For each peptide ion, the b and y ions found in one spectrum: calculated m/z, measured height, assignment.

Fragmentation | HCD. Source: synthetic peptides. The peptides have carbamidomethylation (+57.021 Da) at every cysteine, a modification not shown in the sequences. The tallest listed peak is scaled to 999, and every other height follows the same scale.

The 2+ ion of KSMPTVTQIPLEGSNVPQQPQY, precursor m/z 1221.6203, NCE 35
310.140 170 y2
347.175 40 b3
407.193 999 y3
535.251 90 y4
545.275 10 b5
644.344 80 b6
663.310 10 y5
745.391 30 b7
760.362 370 y6
841.943 10 b16²⁺
859.431 20 y7
873.450 80 b8
986.534 230 b9
1196.671 10 b11
1325.713 10 b12

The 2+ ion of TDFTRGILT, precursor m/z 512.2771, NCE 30
120.066 529 y1
217.082 509 b2
233.150 320 y2
330.706 30 y6²⁺
339.664 40 b6²⁺
364.150 30 b3
396.206 80 b7²⁺
404.240 10 y7²⁺
452.748 50 b8²⁺
559.356 60 y5
621.299 50 b5
660.404 290 y6
678.321 170 b6
791.405 999 b7
807.472 829 y7
904.489 470 b8
922.499 190 y8

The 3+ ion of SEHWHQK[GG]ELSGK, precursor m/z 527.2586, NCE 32
147.113 348 y1
204.134 337 y2
217.082 271 b2
291.166 391 y3
339.143 76 b5²⁺
354.141 467 b3
403.172 98 b6²⁺
404.250 228 y4
452.248 54 y7²⁺
520.778 348 y8²⁺
524.241 152 b7²⁺
533.293 271 y5
540.220 217 b4
588.763 239 b8²⁺
613.817 793 y9²⁺
645.305 98 b9²⁺
677.279 239 b5
682.347 999 y10²⁺
688.821 98 b10²⁺
717.331 152 b11²⁺
746.868 54 y11²⁺
775.431 282 y6
805.338 141 b6
903.489 206 y7
1040.548 196 y8
1176.518 65 b8
1226.628 65 y9

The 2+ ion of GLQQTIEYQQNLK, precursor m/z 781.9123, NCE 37
147.113 480 y1
171.113 919 b2
260.197 330 y2
299.171 669 b3
374.240 899 y3
427.230 140 b4
502.298 659 y4
528.278 130 b5
630.357 430 y5
793.420 999 y6
922.463 969 y7
933.468 20 b8
1035.547 480 y8
1136.595 450 y9
1264.653 130 y10

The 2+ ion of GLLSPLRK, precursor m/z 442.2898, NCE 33
147.113 80 y1
171.113 240 b2
257.179 210 y4²⁺
284.197 90 b3
300.695 90 y5²⁺
303.214 20 y2
357.237 50 y6²⁺
371.229 30 b4
416.298 30 y3
513.351 769 y4
600.383 999 y5
713.467 619 y6

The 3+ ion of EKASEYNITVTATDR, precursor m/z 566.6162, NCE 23
175.119 30 y1
258.145 20 b2
282.143 70 y5²⁺
290.146 20 y2
329.182 10 b3
331.677 90 y6²⁺
382.201 70 y7²⁺
391.194 150 y3
411.685 100 b7²⁺
438.743 30 y8²⁺
462.231 280 y4
468.227 110 b8²⁺
518.751 200 b9²⁺
563.278 999 y5
568.285 40 b10²⁺
618.809 60 b11²⁺
662.347 500 y6
708.320 30 b6
763.394 539 y7
822.363 300 b7
876.479 40 y8
935.447 120 b8
1036.495 70 b9
1135.563 20 b10